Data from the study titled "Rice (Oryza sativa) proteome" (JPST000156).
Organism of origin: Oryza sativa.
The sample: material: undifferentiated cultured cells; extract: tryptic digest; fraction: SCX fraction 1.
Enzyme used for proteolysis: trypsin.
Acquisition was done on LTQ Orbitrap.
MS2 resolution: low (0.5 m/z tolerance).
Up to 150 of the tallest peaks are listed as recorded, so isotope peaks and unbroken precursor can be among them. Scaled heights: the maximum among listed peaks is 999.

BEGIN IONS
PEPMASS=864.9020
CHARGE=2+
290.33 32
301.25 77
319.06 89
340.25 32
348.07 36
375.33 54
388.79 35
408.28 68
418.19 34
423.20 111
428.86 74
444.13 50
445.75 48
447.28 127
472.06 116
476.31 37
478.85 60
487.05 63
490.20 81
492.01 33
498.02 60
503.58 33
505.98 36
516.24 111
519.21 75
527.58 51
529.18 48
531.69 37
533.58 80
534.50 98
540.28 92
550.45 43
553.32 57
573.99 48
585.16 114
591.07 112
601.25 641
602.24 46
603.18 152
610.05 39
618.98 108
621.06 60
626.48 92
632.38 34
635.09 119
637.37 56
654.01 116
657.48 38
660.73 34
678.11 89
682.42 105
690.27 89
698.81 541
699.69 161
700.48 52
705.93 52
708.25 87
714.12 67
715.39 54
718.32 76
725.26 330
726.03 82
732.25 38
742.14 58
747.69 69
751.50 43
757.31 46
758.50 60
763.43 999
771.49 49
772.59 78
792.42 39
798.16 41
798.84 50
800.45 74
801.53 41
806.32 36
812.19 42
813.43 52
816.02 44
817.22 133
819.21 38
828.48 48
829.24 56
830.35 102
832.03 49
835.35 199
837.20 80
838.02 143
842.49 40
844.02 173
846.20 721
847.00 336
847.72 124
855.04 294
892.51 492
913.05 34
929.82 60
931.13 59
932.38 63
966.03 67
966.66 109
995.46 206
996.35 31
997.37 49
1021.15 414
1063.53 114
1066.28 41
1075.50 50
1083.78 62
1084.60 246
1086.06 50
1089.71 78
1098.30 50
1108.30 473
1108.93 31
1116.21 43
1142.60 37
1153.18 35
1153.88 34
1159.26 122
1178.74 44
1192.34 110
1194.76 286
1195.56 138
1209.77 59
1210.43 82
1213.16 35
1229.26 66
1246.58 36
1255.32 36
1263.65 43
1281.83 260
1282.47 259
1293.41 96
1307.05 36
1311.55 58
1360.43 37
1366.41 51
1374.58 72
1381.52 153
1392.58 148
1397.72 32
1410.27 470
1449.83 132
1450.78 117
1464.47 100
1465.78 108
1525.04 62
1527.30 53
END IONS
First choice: EAFVSSSEEPFTVDGK 99%
Mods: none
Elemental formula: C76H113N17O29
Monoisotopic mass: 1727.7890 Da
Error: +0.3 ppm
Neutral mass: 1727.789 Da
Labelled peaks:
319.06,y3
348.07,b3
418.19,y4
447.28,b4
516.24,b5-H2O
519.21,y5
603.18,b6-H2O
621.06,b6
690.27,b7-H2O
708.25,b7
763.43,y7
819.21,b8-H2O
837.20,b8
892.51,y8
1021.15,y9
1063.53,b10
1108.30,y10
1192.34,b11-H2O
1210.43,b11
1282.47,y12
1293.41,b12-H2O
1311.55,b12
1381.52,y13
1392.58,b13-H2O
1410.27,b13